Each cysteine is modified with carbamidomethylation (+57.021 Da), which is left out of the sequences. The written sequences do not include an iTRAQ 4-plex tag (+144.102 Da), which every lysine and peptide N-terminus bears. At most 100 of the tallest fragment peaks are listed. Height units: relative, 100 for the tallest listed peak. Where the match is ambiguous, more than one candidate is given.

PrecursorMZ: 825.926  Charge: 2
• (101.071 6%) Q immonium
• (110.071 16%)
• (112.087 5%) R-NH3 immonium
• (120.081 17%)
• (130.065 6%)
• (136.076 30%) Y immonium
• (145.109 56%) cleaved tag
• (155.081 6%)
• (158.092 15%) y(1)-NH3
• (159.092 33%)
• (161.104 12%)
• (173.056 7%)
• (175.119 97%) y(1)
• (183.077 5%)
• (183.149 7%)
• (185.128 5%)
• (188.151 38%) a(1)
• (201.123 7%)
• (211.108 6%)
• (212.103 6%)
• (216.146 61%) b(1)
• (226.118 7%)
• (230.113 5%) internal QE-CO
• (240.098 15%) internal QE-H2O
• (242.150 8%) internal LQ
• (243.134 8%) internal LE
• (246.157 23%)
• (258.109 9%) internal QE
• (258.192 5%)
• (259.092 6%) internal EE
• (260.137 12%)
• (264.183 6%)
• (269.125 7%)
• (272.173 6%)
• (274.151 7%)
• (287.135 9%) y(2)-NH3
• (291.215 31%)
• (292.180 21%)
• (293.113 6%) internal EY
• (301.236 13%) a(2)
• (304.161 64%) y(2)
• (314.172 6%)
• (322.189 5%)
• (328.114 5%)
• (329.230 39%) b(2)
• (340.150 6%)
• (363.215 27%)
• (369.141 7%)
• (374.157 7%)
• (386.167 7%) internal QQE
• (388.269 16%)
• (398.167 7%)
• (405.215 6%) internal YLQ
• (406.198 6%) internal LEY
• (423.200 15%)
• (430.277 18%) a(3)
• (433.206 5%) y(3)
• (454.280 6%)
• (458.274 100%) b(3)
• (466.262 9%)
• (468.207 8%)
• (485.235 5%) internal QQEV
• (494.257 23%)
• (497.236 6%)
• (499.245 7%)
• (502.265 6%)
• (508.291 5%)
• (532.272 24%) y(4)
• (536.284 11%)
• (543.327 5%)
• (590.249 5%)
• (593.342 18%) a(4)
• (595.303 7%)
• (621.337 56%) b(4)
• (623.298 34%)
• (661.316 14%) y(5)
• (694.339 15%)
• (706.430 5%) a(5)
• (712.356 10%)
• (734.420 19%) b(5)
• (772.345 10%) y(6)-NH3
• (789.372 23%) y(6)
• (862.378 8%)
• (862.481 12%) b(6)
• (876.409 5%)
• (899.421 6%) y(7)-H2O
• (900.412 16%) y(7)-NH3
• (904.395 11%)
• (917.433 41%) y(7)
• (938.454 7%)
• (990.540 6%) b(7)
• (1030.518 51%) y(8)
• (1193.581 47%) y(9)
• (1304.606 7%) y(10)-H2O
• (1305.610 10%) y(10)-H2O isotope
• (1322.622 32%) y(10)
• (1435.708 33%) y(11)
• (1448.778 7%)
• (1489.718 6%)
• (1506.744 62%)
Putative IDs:
  ALEYLQQEVEER, 99%
Modified residues: only the fixed ones
Theoretical neutral mass: 1649.8383 Da
Explained intensity: 63%
Bonds covered: 11 of 11
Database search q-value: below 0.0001
Source protein: Spliceosome associated factor 3, U4/U6 recycling protein (Sart3, Q9JLI8)
Residues the ladder does not order: none

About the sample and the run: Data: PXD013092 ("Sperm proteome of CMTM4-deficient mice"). Species: Mus musculus. The sample: material: sperm; itraq mix: Cmtm4 knockout and wild type. The proteins had been digested by trypsin. The instrument in this experiment was Q Exactive.